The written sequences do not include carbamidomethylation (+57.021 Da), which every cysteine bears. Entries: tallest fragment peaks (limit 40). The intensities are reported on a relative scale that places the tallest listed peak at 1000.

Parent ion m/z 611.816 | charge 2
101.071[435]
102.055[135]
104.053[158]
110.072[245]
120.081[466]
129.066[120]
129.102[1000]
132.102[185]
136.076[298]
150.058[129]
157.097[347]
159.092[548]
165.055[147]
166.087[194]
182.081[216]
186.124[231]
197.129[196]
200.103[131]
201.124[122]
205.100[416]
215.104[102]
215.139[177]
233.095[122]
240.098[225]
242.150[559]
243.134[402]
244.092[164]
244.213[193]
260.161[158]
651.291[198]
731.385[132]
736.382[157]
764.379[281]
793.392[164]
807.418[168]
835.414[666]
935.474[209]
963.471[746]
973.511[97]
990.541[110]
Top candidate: TMFRDIAQQL (0.99)
Formula: C53H87N15O16S; Calculated mass: 1221.6176 Da; Explained intensity: 51%; Backbone bonds with an ion: 6 of 9; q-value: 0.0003; Protein match: Perilipin-3 (PLIN3, O60664); Measured neutral mass: 1221.617 Da
Peak assignments: 132.102 -> y1; 260.161 -> y2; 990.541 -> y8; 233.095 -> b2; 651.291 -> b5; 764.379 -> b6; 835.414 -> b7; 963.471 -> b8; 242.150 -> y2-H2O; 243.134 -> y2-NH3; 973.511 -> y8-NH3; 205.100 -> a2; 736.382 -> a6; 807.418 -> a7; 935.474 -> a8; 101.071 -> imm(Q); 104.053 -> imm(M); 120.081 -> imm(F)

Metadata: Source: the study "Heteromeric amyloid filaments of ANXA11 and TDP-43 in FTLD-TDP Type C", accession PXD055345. This sample is of Homo sapiens origin. Sample details: material: prefrontal cortex, sarkosyl-insoluble filament extract; clinical group: FTLD-TDP type C; extract: sarkosyl-insoluble, chymotrypsin digest; fraction: 3. The proteins had been digested by chymotrypsin. The peptide ions were fragmented by HCD; the mass spectrometer was Q Exactive Plus.